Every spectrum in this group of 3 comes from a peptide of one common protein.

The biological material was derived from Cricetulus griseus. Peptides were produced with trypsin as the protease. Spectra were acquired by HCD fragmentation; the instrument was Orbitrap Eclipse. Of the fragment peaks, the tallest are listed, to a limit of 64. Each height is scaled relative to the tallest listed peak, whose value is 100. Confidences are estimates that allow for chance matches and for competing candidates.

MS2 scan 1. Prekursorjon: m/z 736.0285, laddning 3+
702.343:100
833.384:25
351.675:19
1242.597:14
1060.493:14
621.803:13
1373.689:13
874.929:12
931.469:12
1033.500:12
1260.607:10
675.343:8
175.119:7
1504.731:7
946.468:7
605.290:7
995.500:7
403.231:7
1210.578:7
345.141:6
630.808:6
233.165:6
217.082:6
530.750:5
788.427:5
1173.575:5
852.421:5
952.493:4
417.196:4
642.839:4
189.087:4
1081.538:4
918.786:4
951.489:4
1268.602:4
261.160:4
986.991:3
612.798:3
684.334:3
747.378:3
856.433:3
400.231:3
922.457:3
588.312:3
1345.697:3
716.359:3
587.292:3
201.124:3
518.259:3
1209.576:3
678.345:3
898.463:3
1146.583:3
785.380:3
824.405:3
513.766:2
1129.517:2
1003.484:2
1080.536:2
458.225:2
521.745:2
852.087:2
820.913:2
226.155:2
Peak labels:
175.119  y1
403.231  y3
518.259  y4
605.290  y5
702.343  y6
351.675  y6++
833.384  y7
417.196  y7++
946.468  y8
1033.500  y9
1146.583  y10
824.405  y14++
874.929  y15++
931.469  y16++
995.500  y17++
217.082  b2
345.141  b3
458.225  b4
1060.493  b9
530.750  b9++
1173.575  b10
587.292  b10++
1260.607  b11
630.808  b11++
1373.689  b12
1504.731  b13
684.334  y6-H2O
986.991  y17-NH3++
521.745  b9-H2O++
1242.597  b11-H2O
621.803  b11-H2O++
678.345  b12-H2O++
189.087  a2
1345.697  a12
201.124  int IS
First choice: SEQLTDRTEISLMPSDIDR
Conf.: confident, 99%
Runners-up: nothing close
Likely co-fragmented peptide: FLEEYLSSTPQR (2+, m/z 735.37): b2 261.160, y3 400.231, y5 588.312, y6 675.343, y7 788.427, y8 951.489, y9 1080.536, y10 1209.576

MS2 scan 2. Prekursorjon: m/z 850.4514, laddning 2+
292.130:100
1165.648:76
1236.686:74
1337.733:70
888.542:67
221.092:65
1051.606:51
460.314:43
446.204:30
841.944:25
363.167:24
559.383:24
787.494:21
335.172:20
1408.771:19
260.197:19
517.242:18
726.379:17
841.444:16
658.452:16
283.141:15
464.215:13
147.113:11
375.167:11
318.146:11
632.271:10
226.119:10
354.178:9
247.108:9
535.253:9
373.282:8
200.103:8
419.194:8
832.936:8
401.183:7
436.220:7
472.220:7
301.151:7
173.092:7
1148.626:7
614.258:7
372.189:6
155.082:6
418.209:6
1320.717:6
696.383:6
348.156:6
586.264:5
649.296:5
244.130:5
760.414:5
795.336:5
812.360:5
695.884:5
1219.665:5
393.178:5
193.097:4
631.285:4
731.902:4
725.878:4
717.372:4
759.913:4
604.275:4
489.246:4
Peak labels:
147.113  y1
260.197  y2
373.282  y3
460.314  y4
559.383  y5
658.452  y6
787.494  y7
888.542  y8
1051.606  y9
1165.648  y10
1236.686  y11
1337.733  y12
1408.771  y13
221.092  b2
292.130  b3
363.167  b4
464.215  b5
535.253  b6
649.296  b7
812.360  b8
1148.626  y10-NH3
1219.665  y11-NH3
1320.717  y12-NH3
695.884  y13-H2O++
696.383  y13-NH3++
759.913  y15-H2O++
446.204  b5-H2O
517.242  b6-H2O
631.285  b7-H2O
632.271  b7-NH3
795.336  b8-NH3
193.097  a2
335.172  a4
436.220  a5
841.444  precursor-H2O++
841.944  precursor-NH3++
155.082  int AT-H2O
173.092  int AT
200.103  int GAA
226.119  int AAT-H2O
244.130  int AAT
301.151  int GAAT
760.414  y15-H2O++ isotope
First choice: YGAATANYTEVVSLLK
Conf.: confident, 99%
Runners-up: nothing close

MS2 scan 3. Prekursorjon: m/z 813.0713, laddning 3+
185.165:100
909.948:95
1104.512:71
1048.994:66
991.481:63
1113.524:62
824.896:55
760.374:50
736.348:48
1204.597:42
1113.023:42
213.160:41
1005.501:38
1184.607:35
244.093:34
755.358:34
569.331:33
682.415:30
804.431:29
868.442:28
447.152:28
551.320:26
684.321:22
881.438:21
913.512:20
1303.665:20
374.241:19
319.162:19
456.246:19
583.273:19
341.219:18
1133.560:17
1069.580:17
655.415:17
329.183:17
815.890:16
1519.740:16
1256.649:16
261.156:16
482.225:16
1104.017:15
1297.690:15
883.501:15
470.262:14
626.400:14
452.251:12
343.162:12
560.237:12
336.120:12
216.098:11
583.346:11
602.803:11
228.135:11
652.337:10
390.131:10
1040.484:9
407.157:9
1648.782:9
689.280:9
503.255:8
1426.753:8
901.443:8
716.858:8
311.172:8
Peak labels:
319.162  y3
482.225  y4
583.273  y5
684.321  y6
755.358  y7
868.442  y8
503.255  y9++
1133.560  y10
1204.597  y11
602.803  y11++
1303.665  y12
652.337  y12++
716.858  y13++
1519.740  y14
760.374  y14++
1648.782  y15
824.896  y15++
881.438  y16++
909.948  y17++
991.481  y18++
1048.994  y19++
1113.023  y20++
213.160  b2
341.219  b3
456.246  b4
815.890  y15-H2O++
1040.484  y19-NH3++
1104.017  y20-H2O++
1104.512  y20-NH3++
185.165  a2
216.098  int QD-CO
228.135  int VQ
244.093  int QD
336.120  int DYG
343.162  int VQD
407.157  int QDY
1113.524  y20++ isotope
First choice: LVQDYGLESEVAQHLATTYGDK
Conf.: confident, 99%
Runners-up: nothing close
Likely co-fragmented peptide: TVGIDDLTGEPLIQR (2+, m/z 813.94): y5 626.400, y8 913.512, y11 1256.649, y13 1426.753

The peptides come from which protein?
Glycerol-3-phosphate dehydrogenase (Gpd2, G3HT22).

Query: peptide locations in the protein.
YGAATANYTEVVSLLK (239-254), LVQDYGLESEVAQHLATTYGDK (483-504), SEQLTDRTEISLMPSDIDR (609-627).

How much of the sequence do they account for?
The peptides cover 57 of the 727 residues, i.e. 8%.